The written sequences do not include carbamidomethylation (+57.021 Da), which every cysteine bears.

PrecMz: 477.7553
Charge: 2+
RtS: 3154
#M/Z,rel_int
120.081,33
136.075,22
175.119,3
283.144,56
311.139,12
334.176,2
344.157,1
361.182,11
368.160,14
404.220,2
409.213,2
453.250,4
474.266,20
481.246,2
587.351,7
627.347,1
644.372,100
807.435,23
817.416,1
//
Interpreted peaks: 175.119 is y1 +R, 361.182 is y3 +GE, 474.266 is y4 +I, 587.351 is y5 +L, 644.372 is y6 +G, 807.435 is y7 +Y, 404.220 is y7²⁺, 311.139 is b2 +FY, 368.160 is b3 +G, 481.246 is b4 +L, 344.157 is y3-NH3, 627.347 is y6-NH3, 283.144 is a2, 453.250 is a4, 334.176 is int YGL, 120.081 is imm F, 136.075 is imm Y
Best hit: FYGLIGER
Posterior probability: 0.99
Elemental formula: C45H67N11O12; Mass error: -1.1 ppm; Explained intensity: 99%; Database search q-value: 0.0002; Species: Schizosaccharomyces pombe; Order not fixed by the main ion series: G6-E7

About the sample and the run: Taxonomy: Schizosaccharomyces pombe. Sample conditions: strain: h- cwf28-TAP::KanMX4; genotype: Cwf28 C-terminally TAP-tagged; material: tandem affinity purification eluate from cells; treatment: bait: Cwf28-TAP; medium: YE + 5S, 32 °C; extract: tandem affinity purification, tryptic digest. The protease here was trypsin. The instrument was LTQ Orbitrap Elite, and the fragmentation method was HCD.